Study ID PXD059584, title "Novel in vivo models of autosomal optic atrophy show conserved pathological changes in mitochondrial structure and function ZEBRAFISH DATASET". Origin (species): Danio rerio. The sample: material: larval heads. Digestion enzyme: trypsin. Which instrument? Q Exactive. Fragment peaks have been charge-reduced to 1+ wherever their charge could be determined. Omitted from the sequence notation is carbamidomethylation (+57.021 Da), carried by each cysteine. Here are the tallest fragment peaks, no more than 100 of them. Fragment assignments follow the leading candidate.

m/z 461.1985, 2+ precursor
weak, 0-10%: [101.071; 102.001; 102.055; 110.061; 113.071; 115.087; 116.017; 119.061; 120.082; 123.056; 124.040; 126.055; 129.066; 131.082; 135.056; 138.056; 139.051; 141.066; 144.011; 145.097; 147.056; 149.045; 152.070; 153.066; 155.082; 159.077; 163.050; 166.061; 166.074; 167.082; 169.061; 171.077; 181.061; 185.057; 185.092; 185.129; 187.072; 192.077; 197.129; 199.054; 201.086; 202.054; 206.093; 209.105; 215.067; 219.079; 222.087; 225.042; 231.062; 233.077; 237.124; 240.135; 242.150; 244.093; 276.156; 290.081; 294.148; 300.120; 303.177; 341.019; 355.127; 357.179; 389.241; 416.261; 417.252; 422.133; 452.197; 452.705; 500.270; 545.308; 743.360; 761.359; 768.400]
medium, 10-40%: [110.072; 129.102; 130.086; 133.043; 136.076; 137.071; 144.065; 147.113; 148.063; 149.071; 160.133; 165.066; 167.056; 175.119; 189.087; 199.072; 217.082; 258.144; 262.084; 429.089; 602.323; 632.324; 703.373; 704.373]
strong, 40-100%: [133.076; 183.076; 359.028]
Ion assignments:
- y1, 147.11
- y2, 276.16
- y3, 389.24
- y5, 632.32
- y6, 761.36
- b2, 290.08
- y1-H2O, 129.10
- y1-NH3, 130.09
- y2-H2O, 258.14
- y4-NH3, 500.27
- y6-H2O, 743.36
- a1, 133.04
- a2, 262.08
- precursor-H2O^2, 452.20
- imm(Q), 101.07
- imm(E), 102.06
Possible peptides: {"CEDQLEK": "more likely than not"}
Precursor neutral mass: 920.382 Da